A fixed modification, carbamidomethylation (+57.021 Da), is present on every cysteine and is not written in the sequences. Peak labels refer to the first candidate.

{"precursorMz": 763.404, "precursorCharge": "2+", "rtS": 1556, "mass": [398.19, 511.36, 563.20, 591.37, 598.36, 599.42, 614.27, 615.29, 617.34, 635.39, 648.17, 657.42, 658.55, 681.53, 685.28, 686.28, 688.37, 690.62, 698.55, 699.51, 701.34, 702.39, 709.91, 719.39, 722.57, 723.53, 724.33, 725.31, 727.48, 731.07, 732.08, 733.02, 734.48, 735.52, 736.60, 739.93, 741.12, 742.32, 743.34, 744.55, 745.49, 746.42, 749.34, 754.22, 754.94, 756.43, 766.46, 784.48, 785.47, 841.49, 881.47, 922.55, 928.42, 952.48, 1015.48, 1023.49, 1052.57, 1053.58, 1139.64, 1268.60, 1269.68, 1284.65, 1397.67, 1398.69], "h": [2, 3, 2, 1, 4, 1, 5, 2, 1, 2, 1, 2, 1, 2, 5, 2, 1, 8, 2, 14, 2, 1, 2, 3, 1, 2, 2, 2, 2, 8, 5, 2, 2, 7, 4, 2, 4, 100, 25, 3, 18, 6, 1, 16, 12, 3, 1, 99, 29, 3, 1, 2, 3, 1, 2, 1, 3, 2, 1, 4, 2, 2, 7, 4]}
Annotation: no assignments
Assignment: not identified
Precursor neutral mass: 1524.793 Da

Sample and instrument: Which instrument and fragmentation? Orbitrap Fusion ETD and CID. Fragment tolerance: 0.5 m/z. These are synthetic peptides, not a digest.